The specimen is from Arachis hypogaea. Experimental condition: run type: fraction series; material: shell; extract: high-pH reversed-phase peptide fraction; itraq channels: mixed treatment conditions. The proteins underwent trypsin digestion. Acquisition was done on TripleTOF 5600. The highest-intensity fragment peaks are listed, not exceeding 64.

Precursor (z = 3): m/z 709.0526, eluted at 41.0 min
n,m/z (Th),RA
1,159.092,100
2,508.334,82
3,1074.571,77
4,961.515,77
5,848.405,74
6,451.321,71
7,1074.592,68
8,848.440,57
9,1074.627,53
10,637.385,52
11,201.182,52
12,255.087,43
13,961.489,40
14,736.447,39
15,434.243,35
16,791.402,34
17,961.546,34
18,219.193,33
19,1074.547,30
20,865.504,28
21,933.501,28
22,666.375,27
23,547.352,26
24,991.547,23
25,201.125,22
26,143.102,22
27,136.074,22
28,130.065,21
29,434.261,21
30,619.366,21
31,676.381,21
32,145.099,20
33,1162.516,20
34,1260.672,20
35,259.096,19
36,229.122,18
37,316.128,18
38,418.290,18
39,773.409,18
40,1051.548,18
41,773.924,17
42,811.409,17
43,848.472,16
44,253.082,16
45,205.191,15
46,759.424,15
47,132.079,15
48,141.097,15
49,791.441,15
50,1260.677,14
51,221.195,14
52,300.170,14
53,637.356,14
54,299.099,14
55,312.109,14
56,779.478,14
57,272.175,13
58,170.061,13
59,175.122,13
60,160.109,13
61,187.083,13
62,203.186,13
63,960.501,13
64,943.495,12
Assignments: 451.32 [y1], 508.33 [y2], 637.39 [y3], 736.45 [y4], 865.50 [y5], 434.26 [b1], 676.38 [b3], 791.40 [b4], 848.44 [b5], 961.52 [b6], 1074.59 [b7], 1260.68 [b8], 619.37 [y3-H2O], 848.47 [y5-NH3], 773.41 [b4-H2O], 943.50 [b6-H2O], 159.09 [imm(W)]
Peptide call: [iTRAQ8plex]-EIEN[Deamidated]GILWEVEGK[iTRAQ8plex] (almost certain)
PTMs: an iTRAQ 8-plex tag on the N-terminus, deamidation on N4 and an iTRAQ 8-plex tag on K13
Chemical formula: C82[13C]14H153N21[15N]2O30
Theoretical neutral mass: 2124.1564 Da
Error: -9.6 ppm
Explained intensity: 40%
Bonds covered: 11 of 12
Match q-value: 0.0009